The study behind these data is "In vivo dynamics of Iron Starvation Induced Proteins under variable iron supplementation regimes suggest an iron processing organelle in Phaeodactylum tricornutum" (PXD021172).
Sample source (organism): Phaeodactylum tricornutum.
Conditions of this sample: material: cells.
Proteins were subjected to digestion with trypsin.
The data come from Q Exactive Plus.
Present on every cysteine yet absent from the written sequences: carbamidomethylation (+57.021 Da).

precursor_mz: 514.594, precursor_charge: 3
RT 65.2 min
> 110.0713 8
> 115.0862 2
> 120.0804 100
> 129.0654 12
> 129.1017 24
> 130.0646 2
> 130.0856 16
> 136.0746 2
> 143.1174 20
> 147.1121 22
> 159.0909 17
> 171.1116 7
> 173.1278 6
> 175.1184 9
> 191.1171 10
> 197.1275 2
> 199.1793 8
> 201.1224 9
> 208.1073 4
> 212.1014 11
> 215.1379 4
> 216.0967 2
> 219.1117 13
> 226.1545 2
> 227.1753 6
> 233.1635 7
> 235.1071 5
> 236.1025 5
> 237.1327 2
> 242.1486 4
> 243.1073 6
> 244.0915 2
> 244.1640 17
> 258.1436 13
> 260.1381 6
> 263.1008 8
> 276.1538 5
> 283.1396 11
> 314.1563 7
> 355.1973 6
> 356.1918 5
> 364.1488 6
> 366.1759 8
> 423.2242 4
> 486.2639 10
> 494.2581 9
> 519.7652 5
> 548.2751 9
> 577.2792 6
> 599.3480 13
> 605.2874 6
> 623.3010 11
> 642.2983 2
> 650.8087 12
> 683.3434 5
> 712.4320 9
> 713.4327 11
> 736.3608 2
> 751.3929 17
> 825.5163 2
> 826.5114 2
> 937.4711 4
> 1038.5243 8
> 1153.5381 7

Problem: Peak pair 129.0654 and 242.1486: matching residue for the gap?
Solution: That is a gap of 113.0832, so it matches leucine or isoleucine (L/I) (residue mass 113.0841).

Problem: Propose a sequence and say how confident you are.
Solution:
  AGLFDTWKEAFEK: secure

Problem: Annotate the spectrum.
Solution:
ion	m/z
F immonium	120.0804
b2	129.0654
y1-H2O	129.1017
y1-NH3	130.0856
internal-GL-CO	143.1174
y1	147.1121
W immonium	159.0909
internal-GL	171.1116
internal-FD-CO	235.1071
b3	242.1486
y2-H2O	258.1436
internal-FD	263.1008
y2	276.1538
internal-FDT	364.1488
y3	423.2242
y4	494.2581
y8^2+	519.7652
y9^2+	577.2792
b6	605.2874
y5	623.3010
y10-NH3^2+	642.2983
y10^2+	650.8087
y6	751.3929
y7	937.4711
y8	1038.5243
y9	1153.5381
Another precursor seems to contribute: FALPNATILLNQPK [z=3] - b2 219.1117, y2 244.1640, y4 486.2639, y5 599.3480, y6 712.4320, y7 825.5163